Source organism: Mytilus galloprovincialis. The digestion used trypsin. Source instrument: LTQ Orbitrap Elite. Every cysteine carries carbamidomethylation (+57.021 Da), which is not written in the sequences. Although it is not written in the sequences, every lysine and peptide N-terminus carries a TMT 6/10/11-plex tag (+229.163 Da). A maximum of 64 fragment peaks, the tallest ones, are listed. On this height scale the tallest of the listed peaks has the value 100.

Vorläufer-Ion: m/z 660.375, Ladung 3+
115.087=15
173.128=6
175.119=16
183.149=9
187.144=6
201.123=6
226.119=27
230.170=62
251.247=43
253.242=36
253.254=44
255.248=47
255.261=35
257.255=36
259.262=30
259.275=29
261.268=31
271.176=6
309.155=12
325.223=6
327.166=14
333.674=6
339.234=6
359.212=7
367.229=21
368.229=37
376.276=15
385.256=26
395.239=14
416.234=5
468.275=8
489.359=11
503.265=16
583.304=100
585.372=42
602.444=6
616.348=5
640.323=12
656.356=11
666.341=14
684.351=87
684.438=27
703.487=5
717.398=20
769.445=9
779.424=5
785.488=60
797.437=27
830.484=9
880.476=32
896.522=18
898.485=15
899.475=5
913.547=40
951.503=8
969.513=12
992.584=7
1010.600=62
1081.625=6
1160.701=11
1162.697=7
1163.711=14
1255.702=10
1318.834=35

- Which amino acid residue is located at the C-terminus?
  R (arginine).

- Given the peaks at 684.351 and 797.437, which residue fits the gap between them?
  The peaks are 113.086 apart, matching leucine or isoleucine (L/I) with residue mass 113.084.

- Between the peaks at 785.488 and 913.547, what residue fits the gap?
  Observed difference: 128.059. Matching residue: glutamine (Q). Residue mass: 128.059.

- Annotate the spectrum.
  y_1 175.119, y_3 385.256, y_5 585.372, y_6 684.438, y_7 785.488, y_8 913.547, y_9 1010.600, b_1 367.229, b_2 468.275, b_3 583.304, b_4 684.351, b_5 797.437, b_6 898.485, b_7 969.513, y_2-NH3 271.176, y_3-NH3 368.229, y_8-NH3 896.522, y_9-H2O 992.584, b_4-H2O 666.341, b_4-H2O(2+) 333.674, b_5-H2O 779.424, b_6-H2O 880.476, b_7-H2O 951.503, a_1 339.234, a_4 656.356, a_5 769.445, int(TV-CO) 173.128, int(TV) 201.123, int(PQ) 226.119, int(PQT-H2O) 309.155, int(PQT) 327.166, intact tag 230.170

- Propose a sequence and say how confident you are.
  1. HTDTLTAPQTVSLPLR [99%]
Likely interfering peptide: EGSITIIK, charge 2, m/z 659.92; its peaks: y_1 376.276, b_2 416.234, y_2 489.359, b_3 503.265, y_3 602.444, b_4 616.348, y_4 703.487, b_5 717.398, b_6 830.484